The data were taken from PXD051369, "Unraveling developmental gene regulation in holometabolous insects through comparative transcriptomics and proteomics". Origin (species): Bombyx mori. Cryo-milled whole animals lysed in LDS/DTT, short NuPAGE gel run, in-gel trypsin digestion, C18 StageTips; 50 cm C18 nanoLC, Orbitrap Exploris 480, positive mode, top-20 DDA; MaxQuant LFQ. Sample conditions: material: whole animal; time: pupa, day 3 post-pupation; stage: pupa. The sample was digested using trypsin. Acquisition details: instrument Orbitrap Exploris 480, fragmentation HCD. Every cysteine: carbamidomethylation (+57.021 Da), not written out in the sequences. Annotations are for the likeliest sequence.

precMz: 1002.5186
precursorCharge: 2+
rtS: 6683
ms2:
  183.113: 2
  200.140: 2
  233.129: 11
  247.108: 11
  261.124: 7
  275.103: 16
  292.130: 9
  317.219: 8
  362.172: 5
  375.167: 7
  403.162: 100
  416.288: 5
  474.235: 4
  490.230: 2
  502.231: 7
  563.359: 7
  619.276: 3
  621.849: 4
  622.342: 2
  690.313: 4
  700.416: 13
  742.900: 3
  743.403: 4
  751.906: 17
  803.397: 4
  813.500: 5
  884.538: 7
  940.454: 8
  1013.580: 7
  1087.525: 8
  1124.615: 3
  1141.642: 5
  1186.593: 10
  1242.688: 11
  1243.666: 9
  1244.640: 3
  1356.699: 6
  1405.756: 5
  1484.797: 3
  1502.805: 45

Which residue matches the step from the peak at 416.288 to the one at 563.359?
A difference of 147.071 is observed; it matches phenylalanine (F), residue mass 147.068.

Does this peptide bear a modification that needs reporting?
Yes. To be listed: cyclisation to pyroglutamate on the N-terminus.

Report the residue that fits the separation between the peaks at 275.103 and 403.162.
Taking the difference yields 128.059, in agreement with glutamine (Q), residue mass 128.059.

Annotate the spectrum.
int PY-CO at 233.129; a2 at 247.108; int PY at 261.124; b2 at 275.103; int YQ at 292.130; y3 at 317.219; int PYT at 362.172; a3 at 375.167; b3 at 403.162; y4 at 416.288; a4 at 474.235; int PYTQ at 490.230; b4 at 502.231; y5 at 563.359; int PYTQE at 619.276; y11²⁺ at 621.849; int PYTQEA at 690.313; y6 at 700.416; y13-H2O²⁺ at 742.900; y13-H2O²⁺ iso1 at 743.403; y13²⁺ at 751.906; y7 at 813.500; y8 at 884.538; y9 at 1013.580; y10-NH3 at 1124.615; y10 at 1141.642; y11 at 1242.688; y12 at 1405.756; y13-H2O at 1484.797; y13 at 1502.805

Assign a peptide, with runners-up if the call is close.
[Gln->pyro-Glu]-QYQVPYTQEALHFVGLK
Assignment confidence: 99%

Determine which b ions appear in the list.
b2, b3 and b4.

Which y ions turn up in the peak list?
y3, y4, y5, y6, y7, y8, y9, y10, y11, y12 and y13.

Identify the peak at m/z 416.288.
The ion y4 accounts for m/z 416.288: the last 4 residues (VGLK), charge 1+.